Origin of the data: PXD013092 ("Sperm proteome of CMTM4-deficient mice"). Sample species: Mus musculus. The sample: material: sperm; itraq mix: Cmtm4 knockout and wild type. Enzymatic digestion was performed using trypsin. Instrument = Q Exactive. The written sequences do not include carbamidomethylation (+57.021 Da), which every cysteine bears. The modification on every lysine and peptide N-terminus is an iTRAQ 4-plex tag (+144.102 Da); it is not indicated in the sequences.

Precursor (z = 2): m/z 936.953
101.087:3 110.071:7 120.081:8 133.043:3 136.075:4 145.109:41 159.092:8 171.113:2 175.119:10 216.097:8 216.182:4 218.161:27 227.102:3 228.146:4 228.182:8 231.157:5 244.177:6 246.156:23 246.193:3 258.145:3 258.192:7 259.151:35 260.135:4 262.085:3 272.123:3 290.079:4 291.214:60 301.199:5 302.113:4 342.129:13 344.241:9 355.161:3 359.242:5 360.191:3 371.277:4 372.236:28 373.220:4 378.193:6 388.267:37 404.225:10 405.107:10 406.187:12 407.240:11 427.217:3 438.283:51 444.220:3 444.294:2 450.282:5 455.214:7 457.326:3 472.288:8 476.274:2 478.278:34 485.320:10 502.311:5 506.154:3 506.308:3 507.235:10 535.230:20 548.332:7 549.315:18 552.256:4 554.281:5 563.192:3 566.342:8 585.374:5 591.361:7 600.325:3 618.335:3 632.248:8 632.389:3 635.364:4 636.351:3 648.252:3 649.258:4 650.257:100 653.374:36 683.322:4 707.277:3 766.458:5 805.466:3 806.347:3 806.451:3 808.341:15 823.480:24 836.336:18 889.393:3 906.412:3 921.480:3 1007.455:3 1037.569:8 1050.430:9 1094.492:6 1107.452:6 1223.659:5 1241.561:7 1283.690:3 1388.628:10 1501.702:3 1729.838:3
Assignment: TCEDWVDGISQFK, 99%
PTMs: only the fixed ones | Formula: C77[13C]6H125N19[15N]2O26S | Bond coverage: 11 of 12 | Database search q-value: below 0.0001 | Protein match: Serine hydrolase BPHL (Bphl, Q8R164) | Position in protein: 205-217 | Stretches of unproven order: V6-D7
Assignments:
| m/z | ion |
|---|---|
| 120.081 | immonium F |
| 133.043 | immonium C(cam) |
| 145.109 | cleaved tag |
| 159.092 | immonium W |
| 171.113 | internal GI |
| 216.097 | internal SQ |
| 218.161 | a1 |
| 246.156 | b1 |
| 258.145 | internal GIS |
| 262.085 | internal CE-28 |
| 272.123 | internal VDG |
| 290.079 | internal CE |
| 291.214 | y1 |
| 302.113 | internal DW |
| 378.193 | a2 |
| 405.107 | internal CED |
| 406.187 | b2 |
| 438.283 | y2 |
| 507.235 | a3 |
| 535.230 | b3 |
| 548.332 | y3-18 |
| 549.315 | y3-17 |
| 566.342 | y3 |
| 632.248 | b4-18 |
| 635.364 | y4-18 |
| 636.351 | y4-17 |
| 650.257 | b4 |
| 653.374 | y4 |
| 766.458 | y5 |
| 805.466 | y6-18 |
| 806.451 | y6-17 |
| 808.341 | a5 |
| 823.480 | y6 |
| 836.336 | b5 |
| 921.480 | y7-17 |
| 1037.569 | y8 |
| 1050.430 | b7 |
| 1107.452 | b8 |
| 1223.659 | y9 |